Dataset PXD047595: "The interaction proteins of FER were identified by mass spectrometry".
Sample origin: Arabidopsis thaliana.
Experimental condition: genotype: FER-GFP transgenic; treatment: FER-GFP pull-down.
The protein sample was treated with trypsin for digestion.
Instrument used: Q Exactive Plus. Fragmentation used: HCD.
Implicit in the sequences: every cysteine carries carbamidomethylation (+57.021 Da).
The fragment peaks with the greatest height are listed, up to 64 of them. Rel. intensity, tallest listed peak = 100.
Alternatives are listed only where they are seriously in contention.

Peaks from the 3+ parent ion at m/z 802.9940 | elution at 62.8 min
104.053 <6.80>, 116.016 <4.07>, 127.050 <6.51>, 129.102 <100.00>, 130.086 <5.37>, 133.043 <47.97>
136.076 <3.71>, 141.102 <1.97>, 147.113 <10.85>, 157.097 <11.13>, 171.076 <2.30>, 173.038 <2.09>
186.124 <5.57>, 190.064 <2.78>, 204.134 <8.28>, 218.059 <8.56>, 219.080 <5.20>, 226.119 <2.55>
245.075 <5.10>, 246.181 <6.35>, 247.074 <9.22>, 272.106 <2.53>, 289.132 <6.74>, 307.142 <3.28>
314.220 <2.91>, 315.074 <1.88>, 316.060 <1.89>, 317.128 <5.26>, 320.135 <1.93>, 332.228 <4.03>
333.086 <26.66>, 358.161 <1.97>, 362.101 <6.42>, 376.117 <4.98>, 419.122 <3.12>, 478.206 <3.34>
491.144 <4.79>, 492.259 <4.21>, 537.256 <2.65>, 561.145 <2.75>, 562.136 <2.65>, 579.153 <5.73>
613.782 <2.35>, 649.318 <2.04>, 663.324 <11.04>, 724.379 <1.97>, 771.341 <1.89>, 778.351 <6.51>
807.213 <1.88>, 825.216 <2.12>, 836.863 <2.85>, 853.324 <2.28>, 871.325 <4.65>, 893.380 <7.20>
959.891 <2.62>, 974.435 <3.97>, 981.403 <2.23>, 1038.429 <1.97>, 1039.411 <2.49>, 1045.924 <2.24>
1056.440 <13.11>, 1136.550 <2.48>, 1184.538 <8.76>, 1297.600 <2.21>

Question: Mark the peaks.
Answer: 147.113 = y1, 204.134 = y2, 332.228 = y3, 492.259 = y4, 663.324 = y6, 778.351 = y7, 893.380 = y8, 1056.440 = y9, 1184.538 = y10, 1297.600 = y11, 649.318 = y11++, 771.341 = y13++, 836.863 = y14++, 959.891 = y16++, 1045.924 = y18++, 157.097 = b2, 317.128 = b3, 130.086 = y1-NH3, 186.124 = y2-H2O, 314.220 = y3-H2O, 1038.429 = y9-H2O, 1039.411 = y9-NH3, 129.102 = a2, 289.132 = a3, 190.064 = internal CG-CO, 218.059 = internal CG, 219.080 = internal DM-CO, 245.075 = internal DE, 247.074 = internal DM, 333.086 = internal CGD, 358.161 = internal DEI, 362.101 = internal DMD, 376.117 = internal MDE, 419.122 = internal GDMD, 491.144 = internal DMDE, 104.053 = imm M, 133.043 = imm C(cam), 136.076 = imm Y

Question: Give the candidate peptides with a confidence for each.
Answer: GVCGDMDMDEIKYDDGNCKGK, 99%